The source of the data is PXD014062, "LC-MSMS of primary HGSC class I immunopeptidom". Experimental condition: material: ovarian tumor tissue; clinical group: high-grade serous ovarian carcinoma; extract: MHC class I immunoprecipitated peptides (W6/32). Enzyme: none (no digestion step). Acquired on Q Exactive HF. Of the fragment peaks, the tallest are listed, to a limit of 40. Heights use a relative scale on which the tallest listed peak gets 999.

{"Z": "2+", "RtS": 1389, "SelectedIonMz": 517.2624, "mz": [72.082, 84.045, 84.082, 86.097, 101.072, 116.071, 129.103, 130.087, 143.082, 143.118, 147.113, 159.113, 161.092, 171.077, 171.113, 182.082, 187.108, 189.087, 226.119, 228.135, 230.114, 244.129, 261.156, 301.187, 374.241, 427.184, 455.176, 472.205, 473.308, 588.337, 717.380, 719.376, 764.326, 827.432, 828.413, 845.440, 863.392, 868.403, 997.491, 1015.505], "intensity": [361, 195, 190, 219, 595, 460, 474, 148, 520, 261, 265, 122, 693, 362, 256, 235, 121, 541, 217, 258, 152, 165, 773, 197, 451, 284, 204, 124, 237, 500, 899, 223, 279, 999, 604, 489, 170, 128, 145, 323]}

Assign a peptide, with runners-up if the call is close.
STQEDVINK [very high, 99%]

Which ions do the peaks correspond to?
147.113: y1; 261.156: y2; 374.241: y3; 473.308: y4; 588.337: y5; 717.380: y6; 845.440: y7; 189.087: b2; 129.103: y1-H2O; 130.087: y1-NH3; 244.129: y2-NH3; 827.432: y7-H2O; 828.413: y7-NH3; 171.077: b2-H2O; 161.092: a2; 228.135: internal IN; 230.114: internal TQ; 472.205: internal QEDV; 72.082: Imm-V; 84.045: Imm-E-H2O; 84.082: Imm-K-NH3; 86.097: Imm-L/I; 101.072: Imm-Q